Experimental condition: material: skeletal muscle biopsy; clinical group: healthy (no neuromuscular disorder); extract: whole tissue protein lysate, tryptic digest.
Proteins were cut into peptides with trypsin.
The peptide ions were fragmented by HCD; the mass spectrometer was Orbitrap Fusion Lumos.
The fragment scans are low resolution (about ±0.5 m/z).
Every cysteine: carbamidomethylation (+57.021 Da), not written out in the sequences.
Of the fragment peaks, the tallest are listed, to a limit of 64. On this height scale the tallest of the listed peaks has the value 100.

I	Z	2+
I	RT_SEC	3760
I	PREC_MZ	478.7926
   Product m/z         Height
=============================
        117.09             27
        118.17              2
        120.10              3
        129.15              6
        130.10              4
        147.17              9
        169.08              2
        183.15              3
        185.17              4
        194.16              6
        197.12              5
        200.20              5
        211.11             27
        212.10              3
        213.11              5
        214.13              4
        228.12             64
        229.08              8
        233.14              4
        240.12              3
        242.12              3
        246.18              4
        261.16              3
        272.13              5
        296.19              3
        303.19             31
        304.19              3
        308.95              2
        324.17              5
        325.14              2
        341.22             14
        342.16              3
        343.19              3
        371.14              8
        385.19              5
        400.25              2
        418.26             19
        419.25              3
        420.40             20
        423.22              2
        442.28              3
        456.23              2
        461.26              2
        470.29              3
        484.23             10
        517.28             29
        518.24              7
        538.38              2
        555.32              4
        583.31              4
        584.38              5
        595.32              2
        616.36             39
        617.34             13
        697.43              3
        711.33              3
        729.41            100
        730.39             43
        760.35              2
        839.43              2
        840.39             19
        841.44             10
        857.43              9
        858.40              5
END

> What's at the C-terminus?
Lysine, i.e. K.

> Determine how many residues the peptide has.
9 residues in total.

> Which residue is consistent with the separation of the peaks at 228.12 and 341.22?
The interval measures 113.10 and matches leucine or isoleucine (L/I), residue mass 113.08.

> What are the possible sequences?
VQLVVDGVK
Chance of being right: 99%

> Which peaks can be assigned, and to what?
129.15: y(1)-H2O+
147.17: y(1)+
200.20: a(2)+
211.11: b(2)-NH3+
228.12: b(2)+
246.18: y(2)+
303.19: y(3)+
324.17: b(3)-NH3+
341.22: b(3)+
400.25: y(4)-H2O+
418.26: y(4)+
419.25: y(4)+ 13C
420.40: y(8)-H2O++
423.22: b(4)-NH3+
517.28: y(5)+
518.24: y(5)+ 13C
616.36: y(6)+
617.34: y(6)+ 13C
711.33: b(7)+
729.41: y(7)+
730.39: y(7)+ 13C
839.43: y(8)-H2O+
840.39: y(8)-NH3+
841.44: y(8)-NH3+ 13C
857.43: y(8)+
858.40: y(8)+ 13C

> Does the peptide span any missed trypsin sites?
There are none.

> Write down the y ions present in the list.
y1, y2, y3, y4, y5, y6, y7 and y8.

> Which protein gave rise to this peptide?
Creatine kinase M-type (CKM, P06732), residues 350 to 358.